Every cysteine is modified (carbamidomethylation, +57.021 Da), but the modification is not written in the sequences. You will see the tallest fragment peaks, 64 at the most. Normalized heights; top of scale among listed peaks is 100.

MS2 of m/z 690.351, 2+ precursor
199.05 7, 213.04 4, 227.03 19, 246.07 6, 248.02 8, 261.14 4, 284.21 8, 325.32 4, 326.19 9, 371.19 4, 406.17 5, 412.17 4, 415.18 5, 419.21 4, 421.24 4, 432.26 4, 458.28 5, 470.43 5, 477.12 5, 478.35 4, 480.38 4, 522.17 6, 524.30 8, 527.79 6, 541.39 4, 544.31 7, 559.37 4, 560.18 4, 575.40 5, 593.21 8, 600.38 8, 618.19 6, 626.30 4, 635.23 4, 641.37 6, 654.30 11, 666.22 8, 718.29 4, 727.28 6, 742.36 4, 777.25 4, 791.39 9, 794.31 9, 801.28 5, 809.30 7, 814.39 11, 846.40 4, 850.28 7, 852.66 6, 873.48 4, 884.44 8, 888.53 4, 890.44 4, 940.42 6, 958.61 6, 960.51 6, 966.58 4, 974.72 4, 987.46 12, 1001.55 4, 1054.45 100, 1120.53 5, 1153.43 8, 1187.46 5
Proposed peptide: LLVPYQMEACR 98%
Elemental formula: C60H98N16O17S2
Backbone bonds with an ion: 5 of 10
Order not shown by the fragments: P4-Y5, M7-E8, A9-R11
Explained peaks: [(406.17, "y3"), (666.22, "y5"), (794.31, "y6"), (1054.45, "y8"), (1153.43, "y9"), (227.03, "b2"), (326.19, "b3"), (777.25, "y6-17"), (1187.46, "b10-18"), (199.05, "a2")]

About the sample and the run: The sample under study is from Leishmania donovani. Sample conditions: strain: HU3; material: promastigote cells; time: mid-logarithmic growth phase; medium: RPMI with 10% fetal bovine serum and hemin. Protein digestion was performed with trypsin. Analysis was carried out on LTQ Orbitrap Velos. The fragment scans are low resolution (about ±0.5 m/z).